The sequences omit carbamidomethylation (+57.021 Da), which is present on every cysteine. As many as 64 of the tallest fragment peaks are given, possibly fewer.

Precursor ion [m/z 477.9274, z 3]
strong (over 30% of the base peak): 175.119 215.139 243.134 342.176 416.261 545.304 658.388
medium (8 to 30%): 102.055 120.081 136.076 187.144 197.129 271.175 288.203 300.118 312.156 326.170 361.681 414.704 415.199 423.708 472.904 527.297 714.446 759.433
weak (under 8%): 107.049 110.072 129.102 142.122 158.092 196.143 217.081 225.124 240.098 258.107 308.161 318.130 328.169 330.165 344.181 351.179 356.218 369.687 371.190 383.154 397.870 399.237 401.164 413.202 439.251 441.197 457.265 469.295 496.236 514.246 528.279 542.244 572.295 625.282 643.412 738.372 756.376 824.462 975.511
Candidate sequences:
1. IELTDTTLEQIR | 99%
Theoretical neutral mass: 1430.7617 Da | Share of listed intensity explained: 63% | Backbone bonds with an ion: 10 of 11 | Order taken from the database: I1-E2
Fragment matches: y1 at 175.119, y2 at 288.203, y3 at 416.261, y4 at 545.304, y5 at 658.388, y6 at 759.433, y8 at 975.511, b2 at 243.134, b3 at 356.218, b4 at 457.265, b5 at 572.295, y1-NH3 at 158.092, y2-NH3 at 271.175, y3-NH3 at 399.237, y4-H2O at 527.297, y4-NH3 at 528.279, b2-H2O at 225.124, b4-H2O at 439.251, b7-H2O at 756.376, a2 at 215.139, int(TD) at 217.081, int(EQ-H2O) at 240.098, int(EQ) at 258.107, int(TDT-H2O) at 300.118, int(LTD-H2O) at 312.156, int(TDT) at 318.130, int(ELT-H2O) at 326.170, int(LTD) at 330.165, int(ELT) at 344.181, int(LEQ) at 371.190, imm(E) at 102.055

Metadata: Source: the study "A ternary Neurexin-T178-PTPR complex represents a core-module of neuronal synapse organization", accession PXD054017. Organisms in this study: Mus musculus and Rattus norvegicus. The digesting enzyme was trypsin.